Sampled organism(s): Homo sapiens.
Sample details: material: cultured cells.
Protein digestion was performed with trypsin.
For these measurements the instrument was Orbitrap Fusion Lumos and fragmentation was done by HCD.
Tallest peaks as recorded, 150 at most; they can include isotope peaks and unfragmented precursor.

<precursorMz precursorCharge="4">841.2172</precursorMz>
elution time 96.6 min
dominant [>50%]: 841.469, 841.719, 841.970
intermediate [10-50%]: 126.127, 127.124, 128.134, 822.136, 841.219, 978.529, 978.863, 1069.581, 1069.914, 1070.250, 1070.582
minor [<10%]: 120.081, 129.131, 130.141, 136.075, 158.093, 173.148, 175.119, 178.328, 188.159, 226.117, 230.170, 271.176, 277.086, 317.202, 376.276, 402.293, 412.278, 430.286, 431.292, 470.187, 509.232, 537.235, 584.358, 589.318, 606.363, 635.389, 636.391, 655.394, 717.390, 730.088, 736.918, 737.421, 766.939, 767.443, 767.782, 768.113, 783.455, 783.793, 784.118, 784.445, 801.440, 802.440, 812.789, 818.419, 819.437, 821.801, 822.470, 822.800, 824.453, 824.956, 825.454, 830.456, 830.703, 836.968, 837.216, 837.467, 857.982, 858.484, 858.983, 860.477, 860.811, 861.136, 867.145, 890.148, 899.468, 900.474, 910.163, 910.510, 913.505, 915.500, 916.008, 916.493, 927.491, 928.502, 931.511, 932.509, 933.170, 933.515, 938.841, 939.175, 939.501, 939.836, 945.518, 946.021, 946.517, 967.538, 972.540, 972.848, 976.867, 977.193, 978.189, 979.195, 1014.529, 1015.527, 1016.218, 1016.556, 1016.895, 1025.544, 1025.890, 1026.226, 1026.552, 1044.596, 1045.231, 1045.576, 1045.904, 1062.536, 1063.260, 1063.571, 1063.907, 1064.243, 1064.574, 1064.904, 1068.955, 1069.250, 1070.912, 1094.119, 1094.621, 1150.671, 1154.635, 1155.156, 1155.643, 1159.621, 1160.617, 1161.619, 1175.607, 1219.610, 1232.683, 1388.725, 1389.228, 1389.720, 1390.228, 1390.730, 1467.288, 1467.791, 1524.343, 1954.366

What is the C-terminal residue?
Arginine [R].

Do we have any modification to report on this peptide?
Yes, it carries a TMT 6/10/11-plex tag on the N-terminus, a TMT 6/10/11-plex tag on K10 and a TMT 6/10/11-plex tag on K15.

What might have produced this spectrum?
- [+229.1629]-SLPGAEDYIK[+229.1629]DLETK[+229.1629]SYESLFIR (prob. 99%)

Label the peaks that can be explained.
175.12 [y1]; 635.39 [y5]; 927.49 [y7]; 1014.53 [y8]; 736.92 [y10++]; 801.44 [y11++]; 857.98 [y12++]; 915.50 [y13++]; 1094.12 [y14++]; 1150.67 [y15++]; 767.44 [y15+++]; 821.80 [y16+++]; 978.19 [y21+++]; 317.20 [b1]; 430.29 [b2]; 584.36 [b4]; 655.39 [b5]; 784.45 [b6]; 899.47 [b7]; 1062.54 [b8]; 1175.61 [b9]; 766.94 [b10++]; 824.45 [b11++]; 945.52 [b13++]; 783.46 [b15+++]; 938.84 [b19+++]; 1025.54 [b21+++]; 1063.26 [b22+++]; 158.09 [y1-NH3]; 271.18 [y2-NH3]; 412.28 [b2-H2O]; 402.29 [a2]; 836.97 [parent-NH3++++]; 841.22 [parent++++]; 226.12 [int(PGA)]; 470.19 [int(PGAED)]; 120.08 [Imm-F]; 136.08 [Imm-Y]; 230.17 [intact tag]; 126.13 [reporter]; 127.12 [reporter]; 128.13 [reporter]; 129.13 [reporter]; 130.14 [reporter]; 431.29 [b2 iso1]; 636.39 [y5 iso1]; 737.42 [y10++ iso1]; 767.78 [y15+++ iso1]; 768.11 [y15+++ iso2]; 783.79 [b15+++ iso1]; 822.14 [y16+++ iso1]; 822.47 [y16+++ iso2]; 822.80 [y16+++ iso3]; 824.96 [b11++ iso1]; 825.45 [b11++ iso2]; 837.22 [parent-NH3++++ iso1]; 837.47 [parent-NH3++++ iso2]; 858.48 [y12++ iso1]; 858.98 [y12++ iso2]; 900.47 [b7 iso1]; 916.01 [y13++ iso1]; 928.50 [y7 iso1]; 939.18 [b19+++ iso1]; 946.02 [b13++ iso1]; 946.52 [b13++ iso2]; 978.53 [y21+++ iso1]; 978.86 [y21+++ iso2]; 979.20 [y21+++ iso3]; 1015.53 [y8 iso1]; 1094.62 [y14++ iso1]
Another precursor seems to contribute: [+229.1629]-MLDQTLLDLNEM[+15.9949] (2+), giving 589.32 [b3]; 931.51 [b6]; 1044.60 [b7]; 1159.62 [b8]